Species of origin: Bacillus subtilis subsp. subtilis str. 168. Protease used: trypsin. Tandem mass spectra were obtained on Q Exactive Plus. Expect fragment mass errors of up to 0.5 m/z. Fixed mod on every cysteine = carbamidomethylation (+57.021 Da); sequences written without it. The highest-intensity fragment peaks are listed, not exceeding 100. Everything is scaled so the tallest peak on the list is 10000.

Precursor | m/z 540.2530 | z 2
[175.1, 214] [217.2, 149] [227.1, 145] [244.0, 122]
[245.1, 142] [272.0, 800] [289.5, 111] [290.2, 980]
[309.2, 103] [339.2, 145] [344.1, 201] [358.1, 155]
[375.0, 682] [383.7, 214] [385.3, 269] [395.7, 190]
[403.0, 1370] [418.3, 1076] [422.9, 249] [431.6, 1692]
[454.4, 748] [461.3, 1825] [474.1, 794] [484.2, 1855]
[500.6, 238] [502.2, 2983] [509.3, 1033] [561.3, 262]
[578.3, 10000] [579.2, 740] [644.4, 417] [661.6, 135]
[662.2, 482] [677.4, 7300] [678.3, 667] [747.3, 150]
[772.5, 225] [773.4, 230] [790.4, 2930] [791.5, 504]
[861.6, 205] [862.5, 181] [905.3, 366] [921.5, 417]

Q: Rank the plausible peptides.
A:
1. GTMLVCQDR: 99%

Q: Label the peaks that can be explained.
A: y(1) at 175.1 | y(2) or b(3) at 290.2 | b(4)-H2O at 385.3 | y(3) at 418.3 | y(7)^2 at 461.3 | b(5)-H2O at 484.2 | b(5) at 502.2 | y(4)-NH3 at 561.3 | y(4) at 578.3 | y(4) 13C at 579.2 | b(6)-H2O at 644.4 | b(6) at 662.2 | y(5) at 677.4 | y(5) 13C at 678.3 | y(6) or b(7) at 790.4 | b(8) at 905.3 | y(7) at 921.5

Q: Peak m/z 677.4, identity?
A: Identity of m/z 677.4: y(5) - the last 5 residues (VCQDR), charge 1+.